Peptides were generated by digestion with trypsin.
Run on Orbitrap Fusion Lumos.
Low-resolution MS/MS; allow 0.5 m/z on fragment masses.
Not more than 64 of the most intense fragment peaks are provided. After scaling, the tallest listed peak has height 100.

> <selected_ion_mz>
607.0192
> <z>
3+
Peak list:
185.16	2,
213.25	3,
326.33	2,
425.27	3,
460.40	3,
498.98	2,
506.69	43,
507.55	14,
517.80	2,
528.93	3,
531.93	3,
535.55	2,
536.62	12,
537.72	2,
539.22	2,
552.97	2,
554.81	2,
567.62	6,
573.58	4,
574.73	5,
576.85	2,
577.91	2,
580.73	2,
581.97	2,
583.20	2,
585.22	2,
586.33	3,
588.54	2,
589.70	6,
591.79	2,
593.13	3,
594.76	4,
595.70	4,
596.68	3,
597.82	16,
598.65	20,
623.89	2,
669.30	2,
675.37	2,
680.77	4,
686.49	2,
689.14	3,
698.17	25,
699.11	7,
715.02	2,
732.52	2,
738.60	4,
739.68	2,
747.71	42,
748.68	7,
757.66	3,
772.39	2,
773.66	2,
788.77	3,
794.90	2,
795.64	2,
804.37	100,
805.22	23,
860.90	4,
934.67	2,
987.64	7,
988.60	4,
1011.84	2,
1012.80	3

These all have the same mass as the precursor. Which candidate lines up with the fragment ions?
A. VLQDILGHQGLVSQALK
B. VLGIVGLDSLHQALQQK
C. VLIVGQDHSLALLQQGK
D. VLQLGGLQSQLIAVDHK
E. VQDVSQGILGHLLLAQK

C fits best. b and y ions matched to peaks: 5 for A, 7 for B, 16 for C, 5 for D and 9 for E.

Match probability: 99%
Peak identities:
- 213.25: b2
- 326.33: b3
- 425.27: b4
- 460.40: y4
- 531.93: b10^2
- 536.62: y15^3
- 567.62: b11^2
- 573.58: y5
- 680.77: b13^2
- 686.49: y6
- 698.17: y13^2
- 747.71: y14^2
- 757.66: y7
- 804.37: y15^2
- 860.90: y16^2